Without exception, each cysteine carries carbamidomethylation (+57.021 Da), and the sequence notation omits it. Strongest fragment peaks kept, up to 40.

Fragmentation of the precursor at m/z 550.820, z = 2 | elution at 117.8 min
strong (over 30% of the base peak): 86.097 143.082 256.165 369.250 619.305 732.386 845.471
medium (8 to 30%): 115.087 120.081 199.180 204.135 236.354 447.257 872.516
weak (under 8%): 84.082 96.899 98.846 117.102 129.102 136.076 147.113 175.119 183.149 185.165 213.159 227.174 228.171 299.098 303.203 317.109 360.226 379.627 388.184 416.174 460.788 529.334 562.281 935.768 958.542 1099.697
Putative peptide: [+43.0058]-VIILGDSGVGK
Conf.: fairly high
Alternatives: none
Matched intensity: 83%
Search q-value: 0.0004
Measured neutral mass: 1099.625 Da
Order not shown by the fragments: none
Marked peaks: {"86.10": "imm. L/I", "256.17": "b2", "619.31": "y7", "732.39": "y8", "143.08": "b1", "845.47": "y9", "369.25": "b3", "115.09": "a1", "204.14": "y2", "447.26": "y5", "199.18": "internal II-28", "303.20": "y3", "958.54": "y10", "360.23": "y4", "562.28": "y6", "227.17": "internal II", "129.10": "y1-18", "228.17": "a2", "84.08": "imm. K-17", "147.11": "y1", "317.11": "internal GDSG"}

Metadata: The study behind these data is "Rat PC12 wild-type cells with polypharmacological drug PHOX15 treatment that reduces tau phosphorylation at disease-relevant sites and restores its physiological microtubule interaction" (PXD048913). The specimen is from Rattus norvegicus. Protease: trypsin. Note that the instrument was Q Exactive.